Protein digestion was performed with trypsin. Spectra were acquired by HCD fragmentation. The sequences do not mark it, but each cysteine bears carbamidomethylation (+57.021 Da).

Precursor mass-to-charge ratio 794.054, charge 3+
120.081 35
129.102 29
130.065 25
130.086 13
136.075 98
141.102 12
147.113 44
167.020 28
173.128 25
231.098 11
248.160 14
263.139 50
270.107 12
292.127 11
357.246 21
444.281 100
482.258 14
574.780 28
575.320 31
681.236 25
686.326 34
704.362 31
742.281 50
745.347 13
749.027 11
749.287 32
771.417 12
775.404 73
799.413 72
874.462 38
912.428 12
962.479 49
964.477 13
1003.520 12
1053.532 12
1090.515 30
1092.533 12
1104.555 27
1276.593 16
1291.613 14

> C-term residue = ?
The residue is lysine (K).

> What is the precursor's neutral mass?
2379.140 Da, calculated as (m/z − 1.00728) × 3.

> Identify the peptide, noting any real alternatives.
RMPAETLYQGETEVAEMPVTK 99%

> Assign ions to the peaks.
  129.102 y1-H2O+
  130.086 y1-NH3+
  136.075 immonium Y
  147.113 y1+
  231.098 int ET
  248.160 y2+
  292.127 int YQ
  444.281 y4+
  575.320 y5+
  686.326 b6+
  704.362 y6+
  771.417 a7+
  775.404 y7+
  799.413 b7+
  874.462 y8+
  962.479 b8+
  1003.520 y9+
  1104.555 y10+
  1276.593 b11+

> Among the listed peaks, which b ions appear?
b6, b7, b8 and b11.

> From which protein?
Bile acid receptor (NR1H4, Q96RI1), residues 100 to 120.